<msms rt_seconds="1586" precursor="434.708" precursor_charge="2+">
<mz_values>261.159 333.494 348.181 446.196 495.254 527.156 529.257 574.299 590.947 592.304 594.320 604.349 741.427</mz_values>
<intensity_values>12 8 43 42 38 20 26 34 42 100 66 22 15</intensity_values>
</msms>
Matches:
1) FEPFSNK (probable, 90%)
Formula: C41H57N9O12
Calculated monoisotopic mass: 867.4127 Da
Share of listed intensity explained: 48%
Bonds covered: 4 of 6
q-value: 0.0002
From protein: Calreticulin (CALR, P52193)
Residues: 81-87
Order not fixed by the main ion series: F1-E2, N6-K7
Ions assigned:
* 261.159 = y(2)
* 348.181 = y(3)
* 495.254 = y(4)
* 574.299 = y(5)-H2O
* 592.304 = y(5)

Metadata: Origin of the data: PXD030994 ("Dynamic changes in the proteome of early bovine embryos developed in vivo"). organism=Bos taurus. The proteins underwent trypsin digestion. Mass spectrometer used: timsTOF Pro.